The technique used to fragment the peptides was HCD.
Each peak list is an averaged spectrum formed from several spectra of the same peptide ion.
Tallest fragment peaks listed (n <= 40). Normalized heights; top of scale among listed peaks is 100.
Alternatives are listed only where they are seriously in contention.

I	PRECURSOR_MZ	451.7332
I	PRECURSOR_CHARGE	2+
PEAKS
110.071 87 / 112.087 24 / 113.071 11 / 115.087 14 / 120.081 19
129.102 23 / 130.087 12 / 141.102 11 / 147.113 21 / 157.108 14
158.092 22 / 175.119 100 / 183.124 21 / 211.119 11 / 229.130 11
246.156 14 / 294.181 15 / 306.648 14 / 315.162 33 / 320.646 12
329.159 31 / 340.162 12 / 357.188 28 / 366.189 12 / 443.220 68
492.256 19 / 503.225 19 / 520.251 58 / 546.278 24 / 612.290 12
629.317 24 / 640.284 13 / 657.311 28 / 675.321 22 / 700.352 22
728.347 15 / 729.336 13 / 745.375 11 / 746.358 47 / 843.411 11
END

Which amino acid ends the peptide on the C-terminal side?
Arginine (R).

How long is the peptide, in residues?
It has 7 residues.

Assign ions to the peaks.
y1 175.119
y2 246.156
y4 546.278
y5 675.321
y6 746.358
b3 357.188
b4 520.251
b5 657.311
b5 2+ 329.159
b6 728.347
y1-H2O 157.108
y1-NH3 158.092
y2-NH3 229.130
y3-NH3 366.189
y6-NH3 729.336
b2-NH3 211.119
b3-NH3 340.162
b4-NH3 503.225
b5-NH3 640.284
b5-NH3 2+ 320.646
a4 492.256
a5 629.317
a6 700.352
prec-NH3 2+ 443.220
imm H 110.071
imm R-NH3 112.087

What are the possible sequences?
RAEYHAR
Match probability: 99%

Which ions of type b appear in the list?
b3, b4, b5 and b6.

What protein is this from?
Toxin-antitoxin biofilm protein TabA (tabA, P0AF96), residues 60 to 66.